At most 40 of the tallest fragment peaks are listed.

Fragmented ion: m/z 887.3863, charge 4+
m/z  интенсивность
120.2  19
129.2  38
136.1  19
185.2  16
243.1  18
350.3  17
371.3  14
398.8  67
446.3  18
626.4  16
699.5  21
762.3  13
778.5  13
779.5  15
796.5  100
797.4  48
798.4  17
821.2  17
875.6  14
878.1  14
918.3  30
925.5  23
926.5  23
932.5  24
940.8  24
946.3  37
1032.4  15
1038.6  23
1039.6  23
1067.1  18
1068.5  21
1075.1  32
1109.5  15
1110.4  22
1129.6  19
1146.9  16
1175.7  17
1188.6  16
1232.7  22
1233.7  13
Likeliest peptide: GADHSSAPPADGDDEEMMATEVTPSAMAELTDLGK, 60%
Fragment ions:
129.2	b2 or y1-H2O
446.3	b10^2+
626.4	b7
1232.7	y12
1233.7	y12 isotope

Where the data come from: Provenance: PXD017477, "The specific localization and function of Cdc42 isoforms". Sample species: Homo sapiens. Recorded for this sample: strain: HEK; material: cell lysate; extract: GFP-Trap immunoprecipitation, on-bead trypsin/LysC digest; time: 2 days after transfection. The digest was prepared with trypsin. Spectra were acquired by HCD fragmentation; the instrument was Orbitrap Fusion. Fragment tolerance: 0.5 m/z.